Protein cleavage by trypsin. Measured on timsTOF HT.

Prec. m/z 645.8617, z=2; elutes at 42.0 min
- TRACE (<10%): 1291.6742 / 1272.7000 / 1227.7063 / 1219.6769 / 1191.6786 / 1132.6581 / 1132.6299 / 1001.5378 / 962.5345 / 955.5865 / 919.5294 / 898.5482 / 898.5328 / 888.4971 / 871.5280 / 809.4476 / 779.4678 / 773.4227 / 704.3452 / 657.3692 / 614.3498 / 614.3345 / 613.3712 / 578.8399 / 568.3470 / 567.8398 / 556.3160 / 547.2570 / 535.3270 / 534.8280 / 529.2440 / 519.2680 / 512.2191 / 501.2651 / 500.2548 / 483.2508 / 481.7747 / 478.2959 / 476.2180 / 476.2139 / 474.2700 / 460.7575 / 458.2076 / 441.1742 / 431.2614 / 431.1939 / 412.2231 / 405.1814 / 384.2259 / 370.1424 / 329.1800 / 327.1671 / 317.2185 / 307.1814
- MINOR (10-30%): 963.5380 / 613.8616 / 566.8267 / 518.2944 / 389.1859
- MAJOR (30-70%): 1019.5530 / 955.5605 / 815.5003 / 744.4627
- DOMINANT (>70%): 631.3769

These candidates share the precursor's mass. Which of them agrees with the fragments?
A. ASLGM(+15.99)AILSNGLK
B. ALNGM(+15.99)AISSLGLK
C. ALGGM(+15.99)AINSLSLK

Option A: ASLGM(+15.99)AILSNGLK. b and y ions matched: 16 for A, 2 for B and 1 for C.

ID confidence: 99%
Peak identities: {"317.2185": "y3", "431.2614": "y4", "518.2944": "y5", "631.3769": "y6", "744.4627": "y7", "815.5003": "y8", "962.5345": "y9", "481.7747": "y9²⁺", "1019.5530": "y10", "1132.6299": "y11", "566.8267": "y11²⁺", "1219.6769": "y12", "329.1800": "b4", "476.2180": "b5", "547.2570": "b6", "773.4227": "b8", "501.2651": "y5-NH3", "613.3712": "y6-H2O", "614.3498": "y6-NH3", "898.5328": "y9-CH4SO", "955.5605": "y10-CH4SO", "1001.5378": "y10-H2O", "534.8280": "y11-CH4SO²⁺", "458.2076": "b5-H2O", "529.2440": "b6-H2O", "613.8616": "precursor-CH4SO²⁺", "389.1859": "int(LGM(+15.99)A)", "405.1814": "int(SLGM(+15.99))"}